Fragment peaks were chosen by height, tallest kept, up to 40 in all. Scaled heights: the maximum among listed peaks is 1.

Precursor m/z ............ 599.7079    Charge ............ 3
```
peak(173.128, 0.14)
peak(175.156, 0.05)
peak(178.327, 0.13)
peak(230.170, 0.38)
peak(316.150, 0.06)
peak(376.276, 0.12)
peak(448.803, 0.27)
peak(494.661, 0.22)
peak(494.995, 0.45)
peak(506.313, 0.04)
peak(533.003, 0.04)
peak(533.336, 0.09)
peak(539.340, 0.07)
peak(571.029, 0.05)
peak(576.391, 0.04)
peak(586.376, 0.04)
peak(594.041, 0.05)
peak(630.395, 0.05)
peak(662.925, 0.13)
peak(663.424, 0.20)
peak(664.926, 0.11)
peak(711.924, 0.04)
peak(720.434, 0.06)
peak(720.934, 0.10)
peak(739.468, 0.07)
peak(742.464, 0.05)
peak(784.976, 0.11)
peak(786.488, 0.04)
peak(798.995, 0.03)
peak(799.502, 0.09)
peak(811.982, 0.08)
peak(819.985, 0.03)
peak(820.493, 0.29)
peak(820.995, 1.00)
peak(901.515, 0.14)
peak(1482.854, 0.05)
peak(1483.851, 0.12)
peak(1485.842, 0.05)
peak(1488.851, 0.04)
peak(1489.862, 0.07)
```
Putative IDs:
1) SIDLK[TMT6plex]DK[TMT6plex]YK[TMT6plex] - firm
Theoretical neutral mass: 1796.1016 Da
Mass error: +0.1 ppm
Bonds covered: 6 of 8
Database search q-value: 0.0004
From protein: 60 kDa heat shock protein, mitochondrial (HSPD1, P10809)
Residues: 83-91
Neutral mass: 1796.102 Da
Order taken from the database: S1-I2, L4-K5
Annotated peaks:
y1	376.28
y2	539.34
y3(2+)	448.80
y4(2+)	506.31
y6(3+)	494.66
y7(2+)	799.00
y7(3+)	533.00
b3	316.15
b5	786.49
b6	901.52
a2	173.13
precursor-NH3(3+)	594.04
intact tag	230.17

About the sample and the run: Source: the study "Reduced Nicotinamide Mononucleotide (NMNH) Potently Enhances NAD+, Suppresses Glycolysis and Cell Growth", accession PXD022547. The sample derives from Homo sapiens. Conditions of this sample: material: cultured cells. Proteins were subjected to digestion with trypsin. Data were collected with HCD fragmentation on Orbitrap Fusion Lumos.